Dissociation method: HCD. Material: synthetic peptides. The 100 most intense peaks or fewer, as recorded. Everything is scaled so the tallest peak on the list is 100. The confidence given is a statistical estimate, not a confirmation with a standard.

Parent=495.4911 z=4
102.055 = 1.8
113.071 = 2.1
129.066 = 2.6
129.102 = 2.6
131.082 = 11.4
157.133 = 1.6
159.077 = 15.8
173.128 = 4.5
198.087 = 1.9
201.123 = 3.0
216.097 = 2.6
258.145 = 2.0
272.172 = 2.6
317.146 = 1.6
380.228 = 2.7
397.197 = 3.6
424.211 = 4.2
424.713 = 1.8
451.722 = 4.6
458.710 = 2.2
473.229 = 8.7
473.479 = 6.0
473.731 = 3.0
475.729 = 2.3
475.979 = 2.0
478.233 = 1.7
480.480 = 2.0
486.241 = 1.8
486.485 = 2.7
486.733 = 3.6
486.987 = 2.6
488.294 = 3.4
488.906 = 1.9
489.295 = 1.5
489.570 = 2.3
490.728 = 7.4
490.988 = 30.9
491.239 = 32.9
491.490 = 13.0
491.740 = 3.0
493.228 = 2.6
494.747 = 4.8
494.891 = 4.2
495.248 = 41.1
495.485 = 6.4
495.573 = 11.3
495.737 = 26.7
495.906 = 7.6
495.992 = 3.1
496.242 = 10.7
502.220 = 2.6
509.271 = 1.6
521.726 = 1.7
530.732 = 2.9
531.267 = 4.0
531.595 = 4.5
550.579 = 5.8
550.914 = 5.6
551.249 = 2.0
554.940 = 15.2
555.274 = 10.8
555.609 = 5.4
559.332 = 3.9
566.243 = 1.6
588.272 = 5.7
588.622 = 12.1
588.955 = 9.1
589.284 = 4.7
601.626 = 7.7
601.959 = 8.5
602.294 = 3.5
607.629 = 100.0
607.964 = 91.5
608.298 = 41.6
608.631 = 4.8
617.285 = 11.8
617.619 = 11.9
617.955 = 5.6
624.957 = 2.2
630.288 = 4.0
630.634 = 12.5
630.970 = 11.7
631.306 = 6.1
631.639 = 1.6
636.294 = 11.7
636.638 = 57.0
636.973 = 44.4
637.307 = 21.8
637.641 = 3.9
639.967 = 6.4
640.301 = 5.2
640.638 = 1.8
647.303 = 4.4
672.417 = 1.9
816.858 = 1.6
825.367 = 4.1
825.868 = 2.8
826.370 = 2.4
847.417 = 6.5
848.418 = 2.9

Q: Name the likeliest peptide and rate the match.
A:
1. ASGTASRSEDEESLAGQKR	99%

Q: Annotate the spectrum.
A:
102.055 → imm(E)
129.066 → internal-AG
131.082 → a(2)+
159.077 → b(2)+
173.128 → internal-SL-CO
198.087 → b(3)-H2O+
201.123 → internal-SL
216.097 → b(3)+
317.146 → b(4)+
380.228 → y(7)++
488.294 → y(4)+
489.295 → y(4)+ isotope
490.988 → p-H2O++++
491.239 → p-NH3++++
491.490 → p-NH3++++ isotope
491.740 → p-NH3++++ 2nd isotope
509.271 → y(9)++
531.267 → y(14)+++
554.940 → y(15)+++
555.274 → y(15)+++ isotope
555.609 → y(15)+++ 2nd isotope
559.332 → y(5)+
588.622 → y(16)+++
588.955 → y(16)+++ isotope
589.284 → y(16)+++ 2nd isotope
607.629 → y(17)+++
607.964 → y(17)+++ isotope
608.298 → y(17)+++ 2nd isotope
608.631 → y(17)+++ 3rd isotope
636.638 → y(18)+++
636.973 → y(18)+++ isotope
637.307 → y(18)+++ 2nd isotope
637.641 → y(18)+++ 3rd isotope
672.417 → y(6)+